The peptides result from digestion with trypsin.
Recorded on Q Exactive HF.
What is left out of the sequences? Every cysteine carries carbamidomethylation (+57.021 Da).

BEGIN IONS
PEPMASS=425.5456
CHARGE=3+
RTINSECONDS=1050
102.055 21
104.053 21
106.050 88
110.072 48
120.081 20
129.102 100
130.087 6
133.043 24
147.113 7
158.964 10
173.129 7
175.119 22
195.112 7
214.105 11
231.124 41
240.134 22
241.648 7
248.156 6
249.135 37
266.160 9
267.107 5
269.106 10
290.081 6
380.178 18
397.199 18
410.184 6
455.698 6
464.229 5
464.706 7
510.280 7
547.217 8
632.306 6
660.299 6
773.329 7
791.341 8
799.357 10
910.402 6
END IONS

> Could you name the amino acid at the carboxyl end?
Serine, i.e. S.

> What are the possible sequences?
KHMLCEKEIS
Confidence: 99%
Other candidates: nothing close

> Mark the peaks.
102.055 → Imm-E
104.053 → Imm-M
106.050 → y1
110.072 → Imm-H
133.043 → Imm-C(cam)
249.135 → b2-NH3
266.160 → b2
269.106 → HM internal
290.081 → CE internal
380.178 → b3-NH3
397.199 → b3
464.229 → b7++
510.280 → b4
547.217 → CEKE internal
799.357 → b6

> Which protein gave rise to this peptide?
C-type lectin domain-containing protein (DPMN_120868, A0A9D4GPR0), residues 209 to 218.

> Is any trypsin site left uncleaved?
2, after K1 and K7.

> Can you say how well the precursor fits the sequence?
The error is -0.7 ppm, given a calculated m/z of 425.5459.